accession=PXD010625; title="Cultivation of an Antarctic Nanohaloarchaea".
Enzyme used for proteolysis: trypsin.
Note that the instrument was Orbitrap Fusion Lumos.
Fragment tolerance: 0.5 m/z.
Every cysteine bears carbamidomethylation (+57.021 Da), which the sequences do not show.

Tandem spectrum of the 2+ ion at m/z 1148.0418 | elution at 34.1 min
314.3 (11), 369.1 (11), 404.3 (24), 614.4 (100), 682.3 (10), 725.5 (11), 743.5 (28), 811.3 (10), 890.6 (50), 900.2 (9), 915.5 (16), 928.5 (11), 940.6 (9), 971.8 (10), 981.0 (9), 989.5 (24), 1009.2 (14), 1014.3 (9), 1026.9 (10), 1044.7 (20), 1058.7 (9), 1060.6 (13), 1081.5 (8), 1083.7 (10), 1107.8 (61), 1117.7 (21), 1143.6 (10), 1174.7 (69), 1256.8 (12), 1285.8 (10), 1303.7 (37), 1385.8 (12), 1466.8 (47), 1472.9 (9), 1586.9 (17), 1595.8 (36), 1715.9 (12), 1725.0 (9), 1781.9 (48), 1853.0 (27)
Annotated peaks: 404.3 y4; 614.4 y6 +PI; 743.5 y7 +E; 890.6 y8 +F; 989.5 y9 +V; 1060.6 y10 +A; 1117.7 y11 +G; 1174.7 y12 +G; 1303.7 y13 +E; 1466.8 y14 +Y; 1595.8 y15 +E; 1725.0 y16 +E; 1781.9 y17 +G; 1853.0 y18 +A; 314.3 b3 +GQQ; 1285.8 y13-H2O; 682.3 b7-H2O; 811.3 b8-H2O
Potential peptides:
1) GQQEAGEEYEGGAVFEPITGVK (0.99)
Molecular formula: C100H151N25O37 | Theoretical neutral mass: 2294.0703 Da | Backbone bonds with an ion: 15 of 21 | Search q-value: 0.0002 | Measured neutral mass: 2294.069 Da | Order taken from the database: G1-Q3, P17-I18, T19-K22